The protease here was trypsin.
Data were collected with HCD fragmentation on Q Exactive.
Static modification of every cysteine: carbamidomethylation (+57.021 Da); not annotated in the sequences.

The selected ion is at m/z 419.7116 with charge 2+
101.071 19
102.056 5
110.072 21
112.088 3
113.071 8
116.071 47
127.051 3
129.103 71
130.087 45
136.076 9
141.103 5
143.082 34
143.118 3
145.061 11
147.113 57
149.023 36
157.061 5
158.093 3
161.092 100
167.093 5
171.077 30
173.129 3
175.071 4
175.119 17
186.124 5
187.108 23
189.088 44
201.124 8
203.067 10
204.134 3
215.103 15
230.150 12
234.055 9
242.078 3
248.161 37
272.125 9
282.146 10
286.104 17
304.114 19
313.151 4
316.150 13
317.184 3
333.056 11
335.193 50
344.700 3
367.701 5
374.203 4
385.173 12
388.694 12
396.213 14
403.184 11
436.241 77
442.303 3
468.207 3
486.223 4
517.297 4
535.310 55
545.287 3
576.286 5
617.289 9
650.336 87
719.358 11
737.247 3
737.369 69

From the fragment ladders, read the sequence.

From precursor m/z 419.7116 and charge 2+, the neutral mass comes to 837.409 Da.

y series, C-terminal end first, starting from the mass of water plus a proton (19.018):
y1 147.113: +128.095 = K
y2 248.161: +101.048 = T
y3 335.193: +87.032 = S
y4 436.241: +101.048 = T
y5 535.310: +99.069 = V
y6 650.336: +115.026 = D
y7 737.369: +87.033 = S
Taking the last y ion from MH+ leaves 101.05 = T

b fragments, read from the N-terminus, starting with one proton (1.007):
b2 189.088: +188.081 = a gap consistent with G + M, or S + T
b3 304.114: +115.026 = D
b4 403.184: +99.070 = V

For the matched peptide, TSDVTSTK, the calculated mass is 837.408 Da.

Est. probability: 99%
Assignments:
| m/z | ion |
|---|---|
| 147.113 | y1 |
| 248.161 | y2 |
| 335.193 | y3 |
| 436.241 | y4 |
| 535.310 | y5 |
| 650.336 | y6 |
| 737.369 | y7 |
| 189.088 | b2 |
| 304.114 | b3 |
| 403.184 | b4 |
| 129.103 | y1-H2O |
| 130.087 | y1-NH3 |
| 230.150 | y2-H2O |
| 317.184 | y3-H2O |
| 517.297 | y5-H2O |
| 719.358 | y7-H2O |
| 171.077 | b2-H2O |
| 286.104 | b3-H2O |
| 385.173 | b4-H2O |
| 486.223 | b5-H2O |
| 161.092 | a2 |
| 173.129 | VT-CO internal |
| 175.071 | SD-CO internal |
| 187.108 | DV-CO internal |
| 201.124 | VT internal |
| 203.067 | SD internal |
| 215.103 | DV internal |
| 316.150 | DVT internal |